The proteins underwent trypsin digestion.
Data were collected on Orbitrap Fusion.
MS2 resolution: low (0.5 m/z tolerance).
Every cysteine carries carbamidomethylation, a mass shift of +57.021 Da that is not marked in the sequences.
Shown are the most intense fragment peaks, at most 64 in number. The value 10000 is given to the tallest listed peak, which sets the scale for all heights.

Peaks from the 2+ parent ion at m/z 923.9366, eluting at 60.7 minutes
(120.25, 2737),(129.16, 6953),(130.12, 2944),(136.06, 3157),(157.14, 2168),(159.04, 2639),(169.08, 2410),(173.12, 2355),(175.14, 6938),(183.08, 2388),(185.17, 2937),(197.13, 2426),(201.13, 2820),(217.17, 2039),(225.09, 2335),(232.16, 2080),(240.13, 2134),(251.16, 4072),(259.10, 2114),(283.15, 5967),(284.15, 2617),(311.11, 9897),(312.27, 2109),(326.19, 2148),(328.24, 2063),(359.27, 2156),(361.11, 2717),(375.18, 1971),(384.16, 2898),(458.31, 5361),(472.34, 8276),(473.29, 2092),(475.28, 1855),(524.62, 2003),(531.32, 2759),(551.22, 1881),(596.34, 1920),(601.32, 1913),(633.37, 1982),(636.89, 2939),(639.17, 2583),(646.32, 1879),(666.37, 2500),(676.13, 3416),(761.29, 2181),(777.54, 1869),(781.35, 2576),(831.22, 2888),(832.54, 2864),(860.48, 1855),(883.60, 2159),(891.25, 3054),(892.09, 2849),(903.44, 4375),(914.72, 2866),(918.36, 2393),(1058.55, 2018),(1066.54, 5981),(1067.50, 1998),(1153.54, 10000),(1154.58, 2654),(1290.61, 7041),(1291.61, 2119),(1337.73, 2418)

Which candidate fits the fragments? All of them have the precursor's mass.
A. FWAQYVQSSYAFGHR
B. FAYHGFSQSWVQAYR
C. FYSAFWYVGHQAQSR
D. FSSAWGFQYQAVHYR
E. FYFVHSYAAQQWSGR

E, peptide FYFVHSYAAQQWSGR. The b and y ions that match come to 2 for A, 1 for B, 2 for C, 2 for D and 13 for E.

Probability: 99%
Interpreted peaks: 1153.54: y10; 311.11: b2; 1290.61: y11; 175.14: y1; 1066.54: y9; 283.15: a2; 458.31: b3; 903.44: y8; 136.06: imm Y; 832.54: y7; 1154.58: y10 13C; 159.04: imm W; 781.35: b6; 666.37: a5; 761.29: y6; 157.14: y1-H2O; 1291.61: y11 13C; 232.16: y2; 1058.55: a9; 1067.50: y9 13C; 633.37: y5